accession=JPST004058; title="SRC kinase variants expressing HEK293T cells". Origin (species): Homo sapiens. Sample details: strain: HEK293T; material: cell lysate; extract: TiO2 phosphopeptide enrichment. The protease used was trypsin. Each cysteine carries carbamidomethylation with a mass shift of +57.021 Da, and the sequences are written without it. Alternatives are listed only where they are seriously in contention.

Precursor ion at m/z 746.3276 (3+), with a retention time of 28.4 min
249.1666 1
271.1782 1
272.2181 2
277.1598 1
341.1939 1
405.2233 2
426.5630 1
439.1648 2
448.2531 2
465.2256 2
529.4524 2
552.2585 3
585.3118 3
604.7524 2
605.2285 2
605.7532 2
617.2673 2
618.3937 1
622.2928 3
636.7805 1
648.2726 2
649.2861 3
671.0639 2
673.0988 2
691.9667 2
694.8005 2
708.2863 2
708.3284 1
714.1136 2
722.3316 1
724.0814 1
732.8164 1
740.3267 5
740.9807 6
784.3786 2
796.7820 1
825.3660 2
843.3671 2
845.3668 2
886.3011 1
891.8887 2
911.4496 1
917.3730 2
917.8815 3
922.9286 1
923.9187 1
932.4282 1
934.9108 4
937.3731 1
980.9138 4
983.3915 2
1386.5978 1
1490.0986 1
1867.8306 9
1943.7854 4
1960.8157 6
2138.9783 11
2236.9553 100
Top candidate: YLQAHTQSVY(ph)NYHLS(ph)PR
Match probability: 50%
Next best: YLQAHTQSVYNY(ph)HLS(ph)PR, 40%
The fragments leave the site open.
Peak labels (first sequence): b2 (277.1598), y3-H3PO4 (341.1939), y3 (439.1648), b8^2+ (465.2256), y4 (552.2585), y8^2+ (605.2285), y10-H3PO4^2+ (649.2861), y16^3+ (691.9667), prec-H2O^3+ (740.3267), b13^2+ (843.3671), b8-H2O (911.4496), y15^2+ (980.9138), b15^2+ (983.3915), b15-H3PO4 (1867.8306), y15-NH3 (1943.7854), y15 (1960.8157), prec (2236.9553)